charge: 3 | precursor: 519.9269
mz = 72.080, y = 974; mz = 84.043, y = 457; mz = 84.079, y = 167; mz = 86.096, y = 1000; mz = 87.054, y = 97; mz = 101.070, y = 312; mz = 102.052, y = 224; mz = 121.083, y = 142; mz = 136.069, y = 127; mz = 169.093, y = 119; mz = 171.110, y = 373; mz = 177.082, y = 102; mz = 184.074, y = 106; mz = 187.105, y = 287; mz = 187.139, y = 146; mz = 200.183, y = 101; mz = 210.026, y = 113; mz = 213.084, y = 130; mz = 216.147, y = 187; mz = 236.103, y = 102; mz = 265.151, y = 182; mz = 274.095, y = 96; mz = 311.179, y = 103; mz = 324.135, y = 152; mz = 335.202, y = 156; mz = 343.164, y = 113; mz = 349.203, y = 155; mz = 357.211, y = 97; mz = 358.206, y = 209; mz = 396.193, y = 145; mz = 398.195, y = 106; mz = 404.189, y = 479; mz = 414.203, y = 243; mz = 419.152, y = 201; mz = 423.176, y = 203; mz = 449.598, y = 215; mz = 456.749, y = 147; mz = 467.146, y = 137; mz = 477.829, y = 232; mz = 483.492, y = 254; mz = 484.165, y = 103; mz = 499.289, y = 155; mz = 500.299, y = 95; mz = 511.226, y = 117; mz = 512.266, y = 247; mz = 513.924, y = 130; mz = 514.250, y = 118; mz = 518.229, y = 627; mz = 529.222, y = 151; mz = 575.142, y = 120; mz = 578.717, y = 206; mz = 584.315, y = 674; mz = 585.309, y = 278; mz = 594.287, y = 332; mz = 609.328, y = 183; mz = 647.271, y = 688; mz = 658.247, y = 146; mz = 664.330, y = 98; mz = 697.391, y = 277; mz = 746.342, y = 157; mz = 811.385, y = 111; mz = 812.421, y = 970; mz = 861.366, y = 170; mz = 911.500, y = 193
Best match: RQELGLDVENNDR (prob. 99%)
Mods: none
Monoisotopic mass: 1556.7543 Da
Bonds covered: 7 of 12
Precursor neutral mass: 1556.759 Da
Order not shown by the fragments: R1-E3, L4-G5, N11-R13
Annotated peaks:
mz = 72.080, y = 974, ann = imm. V; mz = 84.043, y = 457, ann = imm. E-H2O; mz = 84.079, y = 167, ann = unassigned; mz = 86.096, y = 1000, ann = imm. L/I; mz = 87.054, y = 97, ann = imm. N; mz = 101.070, y = 312, ann = imm. Q; mz = 102.052, y = 224, ann = unassigned; mz = 121.083, y = 142, ann = unassigned; mz = 136.069, y = 127, ann = unassigned; mz = 169.093, y = 119, ann = unassigned; mz = 171.110, y = 373, ann = unassigned; mz = 177.082, y = 102, ann = unassigned; mz = 184.074, y = 106, ann = unassigned; mz = 187.105, y = 287, ann = unassigned; mz = 187.139, y = 146, ann = unassigned; mz = 200.183, y = 101, ann = unassigned; mz = 210.026, y = 113, ann = unassigned; mz = 213.084, y = 130, ann = unassigned; mz = 216.147, y = 187, ann = unassigned; mz = 236.103, y = 102, ann = unassigned; mz = 265.151, y = 182, ann = unassigned; mz = 274.095, y = 96, ann = unassigned; mz = 311.179, y = 103, ann = unassigned; mz = 324.135, y = 152, ann = y5 2+; mz = 335.202, y = 156, ann = unassigned; mz = 343.164, y = 113, ann = unassigned; mz = 349.203, y = 155, ann = b6 2+; mz = 357.211, y = 97, ann = unassigned; mz = 358.206, y = 209, ann = unassigned; mz = 396.193, y = 145, ann = b3-H2O; mz = 398.195, y = 106, ann = unassigned; mz = 404.189, y = 479, ann = y3; mz = 414.203, y = 243, ann = b3; mz = 419.152, y = 201, ann = unassigned; mz = 423.176, y = 203, ann = unassigned; mz = 449.598, y = 215, ann = unassigned; mz = 456.749, y = 147, ann = unassigned; mz = 467.146, y = 137, ann = unassigned; mz = 477.829, y = 232, ann = unassigned; mz = 483.492, y = 254, ann = unassigned; mz = 484.165, y = 103, ann = unassigned; mz = 499.289, y = 155, ann = unassigned; mz = 500.299, y = 95, ann = unassigned; mz = 511.226, y = 117, ann = unassigned; mz = 512.266, y = 247, ann = b9-NH3 2+; mz = 513.924, y = 130, ann = p-H2O 3+; mz = 514.250, y = 118, ann = p-NH3 3+; mz = 518.229, y = 627, ann = y4; mz = 529.222, y = 151, ann = unassigned; mz = 575.142, y = 120, ann = unassigned; mz = 578.717, y = 206, ann = unassigned; mz = 584.315, y = 674, ann = b5; mz = 585.309, y = 278, ann = unassigned; mz = 594.287, y = 332, ann = unassigned; mz = 609.328, y = 183, ann = unassigned; mz = 647.271, y = 688, ann = y5; mz = 658.247, y = 146, ann = unassigned; mz = 664.330, y = 98, ann = unassigned; mz = 697.391, y = 277, ann = b6; mz = 746.342, y = 157, ann = y6; mz = 811.385, y = 111, ann = unassigned; mz = 812.421, y = 970, ann = b7; mz = 861.366, y = 170, ann = y7; mz = 911.500, y = 193, ann = b8

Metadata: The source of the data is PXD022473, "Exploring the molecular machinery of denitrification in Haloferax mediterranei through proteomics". Taxon: Haloferax mediterranei ATCC 33500. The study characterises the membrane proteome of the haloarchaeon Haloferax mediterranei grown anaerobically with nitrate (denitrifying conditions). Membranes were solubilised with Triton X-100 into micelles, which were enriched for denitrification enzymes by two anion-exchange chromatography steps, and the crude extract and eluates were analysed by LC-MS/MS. The sample: strain: R-4 (ATCC 33500); material: membrane fraction (detergent micelles); genotype: wild type; treatment: anaerobic with 50 mM nitrate (denitrifying); time: 6 days anaerobic incubation; medium: 20% salt water with 0.5% yeast extract; extract: Triton X-100 solubilised membrane proteins; method: reversed-phase peptide LC, positive ESI QTOF, Auto MS/MS. The peptides come from proteins digested with trypsin. Fragmentation mode: CID.